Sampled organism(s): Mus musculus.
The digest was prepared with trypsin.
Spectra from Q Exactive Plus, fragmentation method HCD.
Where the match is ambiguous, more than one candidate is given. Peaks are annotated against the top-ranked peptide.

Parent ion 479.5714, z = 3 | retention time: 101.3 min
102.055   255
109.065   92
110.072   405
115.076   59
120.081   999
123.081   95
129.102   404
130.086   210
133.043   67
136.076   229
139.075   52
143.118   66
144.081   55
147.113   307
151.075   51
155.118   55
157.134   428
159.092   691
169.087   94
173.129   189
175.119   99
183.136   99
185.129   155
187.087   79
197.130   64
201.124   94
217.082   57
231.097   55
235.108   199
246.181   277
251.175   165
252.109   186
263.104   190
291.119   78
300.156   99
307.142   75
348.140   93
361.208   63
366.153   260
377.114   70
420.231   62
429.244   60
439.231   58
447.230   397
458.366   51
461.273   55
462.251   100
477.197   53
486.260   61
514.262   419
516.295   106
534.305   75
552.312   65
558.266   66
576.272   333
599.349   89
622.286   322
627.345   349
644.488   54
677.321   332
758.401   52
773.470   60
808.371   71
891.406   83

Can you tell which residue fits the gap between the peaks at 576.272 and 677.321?
A gap of 101.049 fits threonine (T), residue mass 101.048.

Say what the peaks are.
175.119 -> y1 +R | 576.272 -> y5 | 677.321 -> y6 +T | 185.129 -> b2 +AI | 300.156 -> b3 +D | 558.266 -> y5-H2O | 157.134 -> a2 | 477.197 -> internal-DFVD | 102.055 -> immonium E | 120.081 -> immonium F

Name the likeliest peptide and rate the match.
AIDFVDVTESNAR (near certain)

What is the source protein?
Glutamine amidotransferase-like class 1 domain-containing protein 1 (Gatd1, Q8BFQ8), residues 50 to 62.